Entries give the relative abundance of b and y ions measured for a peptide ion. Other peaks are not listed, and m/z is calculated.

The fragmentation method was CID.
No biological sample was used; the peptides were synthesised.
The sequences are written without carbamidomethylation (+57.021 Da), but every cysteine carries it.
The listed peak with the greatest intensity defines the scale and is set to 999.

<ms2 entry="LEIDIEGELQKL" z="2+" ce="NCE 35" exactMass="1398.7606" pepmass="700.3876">
<productMz>243.134 260.197 344.205 356.218 388.255 465.269 471.245 501.340 579.324 584.329 630.382 634.840 643.846 687.404 713.372 770.393 816.446 899.436 929.530 1012.520 1044.557 1140.578 1157.641 1268.673 1286.684</productMz>
<intensity>173 108 18 56 58 71 108 131 137 353 47 872 999 246 82 7 134 115 103 5 96 167 192 17 12</intensity>
<label>"b2" "y2" "y6^2+" "b3" "y3" "y8^2+" "b4" "y4" "y10^2+" "b5" "y5" "b11^2+" "y11^2+" "y6" "b6" "b7" "y7" "b8" "y8" "b9" "y9" "b10" "y10" "b11" "y11"</label>
</ms2>

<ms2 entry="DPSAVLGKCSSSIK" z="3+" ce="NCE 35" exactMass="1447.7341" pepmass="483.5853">
<productMz>147.113 213.087 260.197 261.150 300.119 341.165 347.229 371.156 405.213 433.724 434.261 464.731 470.225 490.266 508.247 521.293 539.800 551.763 575.318 583.309 595.280 618.834 640.330 651.822 667.361 681.324 768.425 809.419 866.440 979.524 1078.593 1189.552</productMz>
<intensity>16 149 18 9 70 46 20 44 42 300 300 149 83 182 11 43 240 27 320 50 45 999 33 41 78 166 12 9 20 6 1 3</intensity>
<label>"y1" "b2" "y2" "y5^2+" "b3" "y6^2+" "y3" "b4" "y7^2+" "y8^2+" "y4" "b9^2+" "b5" "y9^2+" "b10^2+" "y5" "y10^2+" "b11^2+" "y11^2+" "b6" "b12^2+" "y12^2+" "b7" "b13^2+" "y13^2+" "y6" "b8" "y7" "y8" "y9" "y10" "b12"</label>
</ms2>

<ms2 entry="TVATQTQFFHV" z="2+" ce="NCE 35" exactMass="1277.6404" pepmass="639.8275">
<productMz>201.123 255.145 272.160 339.174 373.208 389.698 402.214 453.727 501.267 504.251 539.769 549.282 581.288 589.304 602.314 677.341 730.373 778.388 877.441 906.447 1007.495 1024.510 1078.532 1161.569 1177.600</productMz>
<intensity>211 159 161 7 105 2 191 89 142 104 610 625 249 37 72 245 148 666 56 301 520 75 999 3 1</intensity>
<label>"b2" "y2" "b3" "y5^2+" "b4" "y6^2+" "y3" "y7^2+" "b5" "y8^2+" "y9^2+" "y4" "b10^2+" "y10^2+" "b6" "y5" "b7" "y6" "b8" "y7" "y8" "b9" "y9" "b10" "y10"</label>
</ms2>

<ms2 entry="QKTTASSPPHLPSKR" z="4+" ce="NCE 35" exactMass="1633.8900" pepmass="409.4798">
<productMz>129.084 175.119 230.132 244.153 257.161 265.650 300.695 303.214 309.166 311.187 340.198 345.845 352.682 358.208 369.209 369.224 383.540 390.246 392.888 415.891 417.751 426.570 459.256 460.253 466.277 487.299 487.600 502.951 509.793 518.265 530.293 553.309 574.807 588.828 600.383 617.325 623.333 639.352 666.849 704.357 737.442 834.494 1018.579</productMz>
<intensity>13 50 10 76 24 84 124 8 30 252 222 26 56 11 159 159 93 39 39 2 141 18 17 15 999 243 243 15 333 58 47 411 26 34 34 18 1 1 6 20 3 2 1</intensity>
<label>"b2^2+" "y1" "b4^2+" "y4^2+" "b2" "b5^2+" "y5^2+" "y2" "b6^2+" "y8^3+" "y9^3+" "b10^3+" "b7^2+" "b3" "y10^3+" "y6^2+" "b11^3+" "y3" "y11^3+" "b12^3+" "y7^2+" "y12^3+" "b4" "y13^3+" "y8^2+" "y4" "b14^3+" "y14^3+" "y9^2+" "b10^2+" "b5" "y10^2+" "b11^2+" "y11^2+" "y5" "b6" "b12^2+" "y12^2+" "b13^2+" "b7" "y6" "y7" "y9"</label>
</ms2>

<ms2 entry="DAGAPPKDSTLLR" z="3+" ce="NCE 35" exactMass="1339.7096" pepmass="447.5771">
<productMz>175.119 187.071 201.147 244.093 251.671 288.203 295.187 315.130 319.169 352.701 401.287 416.748 420.198 465.274 470.722 502.335 509.235 513.801 527.264 549.319 577.830 583.806 589.367 613.349 637.330 704.394 752.357 832.489 839.389 929.541 940.437 1026.594</productMz>
<intensity>5 75 7 82 5 19 3 193 2 1 29 7 13 7 14 8 4 999 9 46 404 5 4 2 1 3 1 1 2 1 1 1</intensity>
<label>"y1" "b2" "y3^2+" "b3" "y4^2+" "y2" "y5^2+" "b4" "b7^2+" "y6^2+" "y3" "y7^2+" "b9^2+" "y8^2+" "b10^2+" "y4" "b6" "y9^2+" "b11^2+" "y10^2+" "y11^2+" "b12^2+" "y5" "y12^2+" "b7" "y6" "b8" "y7" "b9" "y8" "b10" "y9"</label>
</ms2>

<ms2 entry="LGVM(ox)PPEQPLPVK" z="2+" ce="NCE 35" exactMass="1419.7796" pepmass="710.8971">
<productMz>246.181 270.181 341.218 343.234 405.740 417.217 454.266 456.318 502.792 514.269 553.371 576.310 611.322 625.844 654.355 681.429 740.365 810.472 868.423 907.525 965.476 1004.578 1078.560 1151.613 1175.613 1250.681 1274.681 1307.703</productMz>
<intensity>2 42 2 71 1 286 19 2 56 13 64 348 4 49 21 19 19 8 58 61 8 999 100 25 3 1 24 1</intensity>
<label>"y2" "b3" "y6^2+" "y3" "y7^2+" "b4" "y8^2+" "y4" "y9^2+" "b5" "y5" "y10^2+" "b6" "y11^2+" "y12^2+" "y6" "b7" "y7" "b8" "y8" "b9" "y9" "b10" "y10" "b11" "y11" "b12" "y12"</label>
</ms2>

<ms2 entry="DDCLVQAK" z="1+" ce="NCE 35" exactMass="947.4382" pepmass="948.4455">
<productMz>346.208 391.092 445.277 504.176 558.361 603.244 718.392 731.303 802.340 833.419</productMz>
<intensity>159 147 196 212 106 425 999 111 358 511</intensity>
<label>"y3" "b3" "y4" "b4" "y5" "b5" "y6" "b6" "b7" "y7"</label>
</ms2>

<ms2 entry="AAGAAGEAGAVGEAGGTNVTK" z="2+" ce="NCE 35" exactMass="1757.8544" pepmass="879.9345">
<productMz>248.160 271.140 342.177 347.229 399.199 461.272 467.235 516.770 528.241 552.288 562.320 599.278 616.318 619.341 656.300 676.362 709.350 727.337 744.868 747.400 780.387 808.897 826.405 844.416 883.427 933.464 1012.469 1032.532 1083.506 1103.569 1140.528 1160.591 1197.549 1231.628 1298.597 1360.670 1412.640 1417.692 1488.729 1511.708 1612.756 1616.787</productMz>
<intensity>5 10 22 16 18 38 3 1 74 2 28 107 2 93 52 243 126 182 48 240 20 233 514 8 5 999 130 396 145 143 75 495 26 315 55 49 25 175 44 101 49 1</intensity>
<label>"y2" "b4" "b5" "y3" "b6" "y4" "y10^2+" "y11^2+" "b7" "y12^2+" "y5" "b8" "y14^2+" "y6" "b9" "y7" "y16^2+" "b10" "y17^2+" "y8" "y18^2+" "y19^2+" "b11" "y20^2+" "b12" "y10" "b13" "y11" "b14" "y12" "b15" "y13" "b16" "y14" "b17" "y15" "b18" "y16" "y17" "b19" "b20" "y19"</label>
</ms2>

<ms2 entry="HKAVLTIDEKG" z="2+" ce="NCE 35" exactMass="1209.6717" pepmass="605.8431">
<productMz>204.134 266.161 275.179 281.148 333.177 337.198 382.245 388.213 436.267 439.758 448.204 473.266 504.280 537.314 549.351 561.288 568.327 650.398 662.336 763.482 775.420 874.488 878.509 945.525 1007.552 1073.620</productMz>
<intensity>91 221 19 10 290 69 25 68 136 98 851 163 121 415 286 343 738 49 145 190 301 196 647 999 349 100</intensity>
<label>"y2" "b2" "b5^2+" "y5^2+" "y3" "b3" "b7^2+" "y7^2+" "b4" "b8^2+" "y4" "y9^2+" "b9^2+" "y10^2+" "b5" "y5" "b10^2+" "b6" "y6" "b7" "y7" "y8" "b8" "y9" "b9" "y10"</label>
</ms2>

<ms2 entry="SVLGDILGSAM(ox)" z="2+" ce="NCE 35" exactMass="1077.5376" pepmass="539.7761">
<productMz>166.053 187.108 237.090 300.192 324.122 357.213 381.144 472.240 494.228 585.324 607.312 698.408 722.339 755.430 779.360 842.462 892.444 913.499 991.513</productMz>
<intensity>382 57 100 143 53 64 890 451 999 614 422 850 88 85 244 106 117 397 8</intensity>
<label>"y1" "b2" "y2" "b3" "y3" "b4" "y4" "b5" "y5" "b6" "y6" "b7" "y7" "b8" "y8" "b9" "y9" "b10" "y10"</label>
</ms2>

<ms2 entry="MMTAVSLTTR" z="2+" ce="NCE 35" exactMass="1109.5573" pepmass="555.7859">
<productMz>175.119 263.088 276.167 289.169 338.703 364.136 374.222 377.214 424.745 435.173 490.266 490.298 534.241 577.330 621.273 676.399 734.358 747.436 835.405 848.484 936.453 979.524</productMz>
<intensity>15 280 81 4 2 133 4 210 68 107 264 264 470 818 102 424 76 262 56 999 18 75</intensity>
<label>"y1" "b2" "y2" "y5^2+" "y6^2+" "b3" "y7^2+" "y3" "y8^2+" "b4" "y9^2+" "y4" "b5" "y5" "b6" "y6" "b7" "y7" "b8" "y8" "b9" "y9"</label>
</ms2>